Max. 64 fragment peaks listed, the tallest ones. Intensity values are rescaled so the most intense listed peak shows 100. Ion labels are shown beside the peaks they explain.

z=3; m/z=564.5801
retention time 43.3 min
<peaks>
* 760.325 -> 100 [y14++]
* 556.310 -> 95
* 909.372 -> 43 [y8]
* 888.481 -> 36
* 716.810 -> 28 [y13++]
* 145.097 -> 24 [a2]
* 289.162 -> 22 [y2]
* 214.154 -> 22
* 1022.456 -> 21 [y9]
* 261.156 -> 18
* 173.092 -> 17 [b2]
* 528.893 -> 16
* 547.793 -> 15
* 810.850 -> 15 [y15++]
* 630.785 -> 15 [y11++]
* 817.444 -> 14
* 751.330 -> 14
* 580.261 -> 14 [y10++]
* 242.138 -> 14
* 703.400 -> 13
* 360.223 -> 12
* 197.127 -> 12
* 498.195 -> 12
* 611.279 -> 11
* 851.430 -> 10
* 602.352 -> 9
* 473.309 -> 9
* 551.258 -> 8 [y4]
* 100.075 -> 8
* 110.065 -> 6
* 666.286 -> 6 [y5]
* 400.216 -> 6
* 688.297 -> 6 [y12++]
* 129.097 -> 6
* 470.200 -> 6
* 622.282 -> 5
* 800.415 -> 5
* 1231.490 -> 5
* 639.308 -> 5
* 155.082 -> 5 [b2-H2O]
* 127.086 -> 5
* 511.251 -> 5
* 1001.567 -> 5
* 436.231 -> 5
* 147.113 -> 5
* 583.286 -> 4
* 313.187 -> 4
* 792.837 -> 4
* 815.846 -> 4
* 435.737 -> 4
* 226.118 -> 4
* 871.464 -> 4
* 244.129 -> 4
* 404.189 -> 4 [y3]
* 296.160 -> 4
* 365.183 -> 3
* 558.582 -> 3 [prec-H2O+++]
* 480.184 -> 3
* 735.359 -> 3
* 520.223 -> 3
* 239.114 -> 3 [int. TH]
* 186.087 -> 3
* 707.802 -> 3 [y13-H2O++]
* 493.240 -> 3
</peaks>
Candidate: ATSGDTHLGGEDFDNR
P(correct): 99%
Modified residues: none | Formula: C68H102N22O29 | Precursor error: +0.1 ppm | Explained intensity: 42% | Bond coverage: 12 of 15 | Observed mass: 1690.718 Da | Order taken from the database: G9-E11, N15-R16

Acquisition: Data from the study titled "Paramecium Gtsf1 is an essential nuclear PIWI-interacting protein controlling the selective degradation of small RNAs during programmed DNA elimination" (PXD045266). The sample originates from Paramecium triaurelia. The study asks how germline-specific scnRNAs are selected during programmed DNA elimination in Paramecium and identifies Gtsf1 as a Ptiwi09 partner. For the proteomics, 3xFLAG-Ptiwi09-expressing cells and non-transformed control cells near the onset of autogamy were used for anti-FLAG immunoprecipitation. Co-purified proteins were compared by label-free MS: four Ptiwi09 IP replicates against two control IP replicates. Conditions of this sample: strain: 51; material: whole cells; time: about 1.5 h before onset of autogamy; extract: anti-FLAG immunoprecipitation. Digestion of the proteins employed trypsin. The instrument used was LTQ Orbitrap Elite.